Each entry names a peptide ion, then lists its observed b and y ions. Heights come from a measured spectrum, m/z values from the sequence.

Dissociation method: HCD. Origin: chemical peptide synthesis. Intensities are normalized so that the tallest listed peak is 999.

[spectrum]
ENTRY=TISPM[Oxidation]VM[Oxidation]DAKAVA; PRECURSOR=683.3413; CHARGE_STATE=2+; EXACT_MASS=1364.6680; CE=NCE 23
|peak_mz|int|Annotation|
|---:|---:|---:|
|189.123|50|y2|
|215.139|250|b2|
|260.160|20|y3|
|302.171|230|b3|
|388.255|30|y4|
|399.224|20|b4|
|459.293|20|y5|
|532.759|999|y10²⁺|
|574.320|30|y6|
|576.275|849|y11²⁺|
|589.283|250|b11²⁺|
|632.817|20|y12²⁺|
|638.817|370|b12²⁺|
|645.328|30|b6|
|721.355|40|y7|
|792.363|30|b7|
|820.423|20|y8|
|967.459|20|y9|
|978.427|30|b9|
|1064.511|210|y10|
|1106.522|30|b10|
|1151.543|330|y11|
|1177.559|50|b11|

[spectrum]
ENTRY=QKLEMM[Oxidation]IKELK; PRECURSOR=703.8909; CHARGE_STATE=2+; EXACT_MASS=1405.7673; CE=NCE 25
|peak_mz|int|Annotation|
|---:|---:|---:|
|147.113|450|y1|
|257.161|210|b2|
|260.197|789|y2|
|370.245|280|b3|
|389.239|280|y3|
|499.287|80|b4|
|517.334|310|y4|
|574.296|130|b9²⁺|
|630.419|110|y5|
|630.838|270|b10²⁺|
|639.862|160|y10²⁺|
|777.454|110|y6|
|890.447|120|b7|
|908.494|410|y7|
|1037.537|509|y8|
|1147.585|190|b9|
|1150.621|999|y9|
|1260.669|190|b10|

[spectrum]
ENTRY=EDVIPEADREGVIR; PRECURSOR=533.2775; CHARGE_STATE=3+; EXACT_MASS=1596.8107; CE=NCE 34
|peak_mz|int|Annotation|
|---:|---:|---:|
|175.119|70|y1|
|245.077|160|b2|
|344.145|80|b3|
|365.222|80|y6²⁺|
|444.293|20|y4|
|458.254|100|y8²⁺|
|522.775|60|y9²⁺|
|571.302|999|y10²⁺|
|627.844|110|y11²⁺|
|677.378|60|y12²⁺|
|734.891|20|y13²⁺|

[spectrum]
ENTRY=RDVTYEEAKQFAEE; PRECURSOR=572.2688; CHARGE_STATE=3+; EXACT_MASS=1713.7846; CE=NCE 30
|peak_mz|int|Annotation|
|---:|---:|---:|
|148.060|999|y1|
|272.135|50|b2|
|277.103|130|y2|
|348.140|40|y3|
|371.204|130|b3|
|382.682|10|b6²⁺|
|447.204|20|b7²⁺|
|472.251|360|b4|
|546.770|30|b9²⁺|
|610.799|300|b10²⁺|
|623.267|20|y5|
|635.315|450|b5|
|684.333|300|b11²⁺|
|719.852|170|b12²⁺|
|751.362|80|y6|
|764.357|360|b6|
|784.373|140|b13²⁺|
|822.399|100|y7|
|893.400|330|b7|
|951.442|50|y8|
|964.437|450|b8|
|1092.532|140|b9|
|1220.591|20|b10|

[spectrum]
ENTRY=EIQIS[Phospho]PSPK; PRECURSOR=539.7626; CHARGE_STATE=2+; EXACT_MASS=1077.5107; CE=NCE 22
|peak_mz|int|Annotation|
|---:|---:|---:|
|147.113|60|y1|
|243.134|140|b2|
|244.166|70|y2|
|371.193|180|b3|
|418.699|210|y7²⁺|
|484.277|30|b4|
|595.249|999|y5|
|708.333|420|y6|
|836.391|170|y7|